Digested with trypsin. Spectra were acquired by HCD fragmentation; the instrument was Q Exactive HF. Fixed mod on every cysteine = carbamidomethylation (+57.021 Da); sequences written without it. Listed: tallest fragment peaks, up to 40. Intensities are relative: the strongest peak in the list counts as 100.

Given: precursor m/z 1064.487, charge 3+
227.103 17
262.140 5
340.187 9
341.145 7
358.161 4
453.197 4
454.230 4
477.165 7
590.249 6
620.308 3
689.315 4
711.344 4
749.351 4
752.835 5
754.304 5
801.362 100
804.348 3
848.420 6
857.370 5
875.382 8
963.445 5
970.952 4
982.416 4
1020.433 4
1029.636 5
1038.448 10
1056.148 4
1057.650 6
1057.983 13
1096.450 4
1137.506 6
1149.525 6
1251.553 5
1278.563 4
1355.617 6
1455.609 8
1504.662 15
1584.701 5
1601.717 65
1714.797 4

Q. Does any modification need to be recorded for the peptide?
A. No, there is none to report.

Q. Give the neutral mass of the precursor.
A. It is 3190.439 Da, since (m/z − 1.00728) × 3 gives that value.

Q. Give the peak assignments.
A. y2 +DK = 262.14, y5 +NML = 620.31, y6 +E = 749.35, y7 +V = 848.42, y8 +D = 963.45, y9 +W = 1149.53, y10 +E = 1278.56, y12 +PE = 1504.66, y12^2 = 752.84, y13 +P = 1601.72, y13^2 = 801.36, y14 +L = 1714.80, y16^2 +PE = 970.95, b4 = 477.17, b5 +I = 590.25, b6 +V = 689.32, b7 +D = 804.35, b8 +A = 875.38, b9 +Y = 1038.45, b10 +V = 1137.51, b11 +N = 1251.55, y13-NH3 = 1584.70, b8-H2O = 857.37, b9-H2O = 1020.43, int. PE = 227.10, int. PEL = 340.19, int. NPE = 341.15, int. DEI = 358.16, int. PPEE = 453.20, int. NPEL = 454.23, int. PPEEWD = 754.30

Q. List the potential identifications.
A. TMDEIVDAYVNPELPPEEWDVENMLDK (99%)

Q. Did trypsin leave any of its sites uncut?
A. There are none.

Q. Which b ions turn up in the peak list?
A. b4, b5, b6, b7, b8, b9, b10 and b11.

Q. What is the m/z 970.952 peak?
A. m/z 970.952 is y16^2: the last 16 residues (PELPPEEWDVENMLDK), charge 2+.

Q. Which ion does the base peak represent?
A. The signal at m/z 801.362 corresponds to y13^2, namely the last 13 residues (PPEEWDVENMLDK), charge 2+.